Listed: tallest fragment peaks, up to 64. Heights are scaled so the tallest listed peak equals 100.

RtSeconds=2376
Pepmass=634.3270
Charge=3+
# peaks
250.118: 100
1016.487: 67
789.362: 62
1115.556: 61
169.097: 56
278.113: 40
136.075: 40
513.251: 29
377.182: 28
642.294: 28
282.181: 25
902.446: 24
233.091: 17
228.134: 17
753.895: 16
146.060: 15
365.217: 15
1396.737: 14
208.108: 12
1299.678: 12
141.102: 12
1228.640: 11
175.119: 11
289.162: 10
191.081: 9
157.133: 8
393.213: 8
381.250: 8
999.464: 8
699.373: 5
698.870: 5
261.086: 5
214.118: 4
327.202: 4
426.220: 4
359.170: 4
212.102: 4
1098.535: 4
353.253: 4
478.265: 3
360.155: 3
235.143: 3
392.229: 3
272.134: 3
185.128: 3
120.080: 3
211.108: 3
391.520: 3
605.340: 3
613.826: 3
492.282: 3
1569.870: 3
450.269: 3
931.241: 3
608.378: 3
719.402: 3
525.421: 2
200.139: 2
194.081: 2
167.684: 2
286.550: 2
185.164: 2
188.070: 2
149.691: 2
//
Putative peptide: NYVQPAIVNLFESHNR
ID confidence: 99%
Mods: none; Molecular formula: C85H129N25O25; Calculated mass: 1899.9591 Da; Cleavages seen: 14 of 15; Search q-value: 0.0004
Peak assignments:
mz,ion
175.119,y1
289.162,y2
426.220,y3
513.251,y4
642.294,y5
789.362,y6
902.446,y7
1016.487,y8
1115.556,y9
1228.640,y10
1299.678,y11
1396.737,y12
698.870,y12 2+
278.113,b2
377.182,b3
272.134,y2-NH3
999.464,y8-NH3
1098.535,y9-NH3
753.895,y13-H2O 2+
261.086,b2-NH3
359.170,b3-H2O
360.155,b3-NH3
250.118,a2
141.102,PA-CO internal
157.133,AI-CO internal
169.097,PA internal
185.128,AI internal
200.139,VQ-CO internal
214.118,VN internal
228.134,VQ internal
282.181,PAI internal
327.202,IVN internal
381.250,PAIV internal
608.378,PAIVNL internal
120.080,F immonium
136.075,Y immonium
699.373,y12 2+ iso1

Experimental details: Protease: trypsin. MS instrument: Orbitrap Fusion.